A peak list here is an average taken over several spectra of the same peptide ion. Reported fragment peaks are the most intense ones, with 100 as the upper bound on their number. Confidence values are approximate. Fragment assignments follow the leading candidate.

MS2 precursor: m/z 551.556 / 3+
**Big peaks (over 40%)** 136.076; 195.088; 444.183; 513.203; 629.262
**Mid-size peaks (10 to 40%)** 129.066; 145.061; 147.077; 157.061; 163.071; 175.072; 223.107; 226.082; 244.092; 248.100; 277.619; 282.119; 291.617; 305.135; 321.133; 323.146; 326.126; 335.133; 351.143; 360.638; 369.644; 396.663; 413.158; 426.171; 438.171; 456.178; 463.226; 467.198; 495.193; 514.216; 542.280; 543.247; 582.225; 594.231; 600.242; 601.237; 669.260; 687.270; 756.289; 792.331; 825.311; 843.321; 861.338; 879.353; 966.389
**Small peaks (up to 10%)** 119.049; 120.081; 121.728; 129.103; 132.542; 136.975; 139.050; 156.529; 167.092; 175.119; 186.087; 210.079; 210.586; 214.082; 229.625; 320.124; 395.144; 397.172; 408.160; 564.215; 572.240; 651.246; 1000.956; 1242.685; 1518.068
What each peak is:
y2+	163.071
y5+	444.183
y6+	572.240
y7+	629.262
y8+	792.331
y8++	396.663
y9+	879.353
y10+	966.389
b2+	195.088
b3+	282.119
b5+	456.178
b6+	513.203
b7+	600.242
b8+	687.270
b10+	861.338
y2-H2O+	145.061
y5-H2O+	426.171
y6-H2O++	277.619
b4-H2O+	351.143
b5-H2O+	438.171
b6-H2O+	495.193
b6-H2O++	248.100
b7-H2O+	582.225
b7-H2O++	291.617
b8-H2O+	669.260
b8-H2O++	335.133
b9-H2O+	756.289
b10-H2O+	843.321
a2+	167.092
int SS-CO	147.077
int SS-H2O	157.061
int SS	175.072
int GQ	186.087
int GQH	323.146
imm Y	136.076
b7+ M+1	601.237
Putative IDs: {"HGSSSGSSSSYGQHGSGS": "high, 99%"}
Share of listed intensity explained: 68%
Bonds covered: 12 of 17
Source protein: Hornerin (HRNR, Q86YZ3)
Species: Homo sapiens
Stretches of unproven order: H1-G2, H14-S16, G17-S18

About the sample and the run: Derived from Homo sapiens. Fragmented by HCD.